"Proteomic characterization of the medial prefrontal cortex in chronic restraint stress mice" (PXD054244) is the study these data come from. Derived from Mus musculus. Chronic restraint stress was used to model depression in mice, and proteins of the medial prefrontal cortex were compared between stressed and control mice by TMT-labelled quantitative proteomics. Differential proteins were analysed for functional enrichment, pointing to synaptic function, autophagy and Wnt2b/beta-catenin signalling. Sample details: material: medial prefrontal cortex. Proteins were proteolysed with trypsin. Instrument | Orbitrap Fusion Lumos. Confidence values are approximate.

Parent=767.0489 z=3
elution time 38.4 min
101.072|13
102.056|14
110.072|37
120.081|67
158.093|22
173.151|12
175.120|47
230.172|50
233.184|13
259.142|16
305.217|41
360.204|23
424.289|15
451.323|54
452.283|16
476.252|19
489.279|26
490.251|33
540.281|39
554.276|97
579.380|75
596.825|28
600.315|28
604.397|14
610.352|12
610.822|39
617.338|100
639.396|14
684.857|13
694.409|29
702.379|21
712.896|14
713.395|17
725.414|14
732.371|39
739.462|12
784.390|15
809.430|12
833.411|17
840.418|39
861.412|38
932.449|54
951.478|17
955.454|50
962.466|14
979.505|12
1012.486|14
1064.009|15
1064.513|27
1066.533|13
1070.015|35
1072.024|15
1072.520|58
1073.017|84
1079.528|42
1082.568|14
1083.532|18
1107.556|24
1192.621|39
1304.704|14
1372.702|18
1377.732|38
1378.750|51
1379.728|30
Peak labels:
mz,ion
175.120,y1 +R
489.279,y5
617.338,y6 +Q
732.371,y7 +D
861.412,y8 +E
932.449,y9 +A
1079.528,y10 +F
1192.621,y11 +L
360.204,b3^2 +[TMTpro]-REE
979.505,b5 +ME
490.251,b5^2
1107.556,b6 +Q
554.276,b6^2
610.822,b7^2 +L
784.390,b10^2 +FAE
1012.486,b15^2
158.093,y1-17
259.142,y2-17
600.315,y6-17
702.379,b3-17
833.411,b4-17
962.466,b5-17
101.072,imm. Q
102.056,imm. E
120.081,imm. F
305.217,whole tag
Top hit: [TMTpro]-REEMEQLFAEDQGGVTR (99%)
Modifications: a TMTpro tag on the N-terminus | Elemental formula: C90[13C]7H156N26[15N]2O34S | Calculated mass: 2298.1235 Da | Precursor mass error: +0.6 ppm | Intensity explained: 46% | Cleavages seen: 11 of 16 | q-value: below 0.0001 | From protein: Thyroid hormone receptor interactor 11 (Trip11, E9Q512) | Residues: 1811-1827 | Measured neutral mass: 2298.125 Da | Order taken from the database: R1-E3, M4-E5, G13-V15